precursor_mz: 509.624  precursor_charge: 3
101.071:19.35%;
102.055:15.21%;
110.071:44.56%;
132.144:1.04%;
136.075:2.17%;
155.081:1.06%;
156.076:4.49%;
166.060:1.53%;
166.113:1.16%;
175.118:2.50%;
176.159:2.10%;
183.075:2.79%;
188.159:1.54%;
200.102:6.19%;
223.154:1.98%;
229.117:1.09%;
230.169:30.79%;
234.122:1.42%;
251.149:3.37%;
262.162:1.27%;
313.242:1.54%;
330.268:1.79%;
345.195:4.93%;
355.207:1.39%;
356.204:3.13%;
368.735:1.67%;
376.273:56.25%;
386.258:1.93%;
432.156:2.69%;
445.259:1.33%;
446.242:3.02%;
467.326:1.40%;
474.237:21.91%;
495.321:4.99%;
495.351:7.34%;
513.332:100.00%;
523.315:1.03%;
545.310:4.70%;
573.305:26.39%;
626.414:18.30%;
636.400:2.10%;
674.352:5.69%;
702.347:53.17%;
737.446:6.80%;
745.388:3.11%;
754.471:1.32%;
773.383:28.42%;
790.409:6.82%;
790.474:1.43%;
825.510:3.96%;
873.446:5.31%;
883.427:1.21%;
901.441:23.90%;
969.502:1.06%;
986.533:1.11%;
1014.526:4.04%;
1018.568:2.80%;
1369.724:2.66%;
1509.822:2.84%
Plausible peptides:
1) [+229.1629]-DEVEAQLHK[+229.1629] (0.99)
Modifications: a TMT 6/10/11-plex tag on the N-terminus and a TMT 6/10/11-plex tag on K9
Formula: C61[13C]8H113N15[15N]2O21
Monoisotopic mass: 1525.8506 Da
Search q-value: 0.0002
Protein's organism: Nematostella vectensis
Precursor neutral mass: 1525.850 Da
Order not shown by the fragments: none
Peaks accounted for: 101.071 (imm. Q), 102.055 (imm. E), 110.071 (imm. H), 200.102 (int. AQ), 223.154 (int. LH-28), 229.117 (int. EV), 230.169 (whole tag), 251.149 (int. LH), 345.195 (b1), 376.273 (y1), 446.242 (a2), 474.237 (b2), 495.321 (y2-18), 513.332 (y2), 545.310 (a3), 573.305 (b3), 626.414 (y3), 674.352 (a4), 702.347 (b4), 737.446 (y4-17), 745.388 (a5), 754.471 (y4), 773.383 (b5), 825.510 (y5), 873.446 (a6), 883.427 (b6-18), 901.441 (b6), 986.533 (a7), 1014.526 (b7)

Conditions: Species sampled: Nematostella vectensis. Sample details: material: decellularized mesoglea (extracellular matrix). The sample was digested using trypsin. The instrument in this experiment was Q Exactive.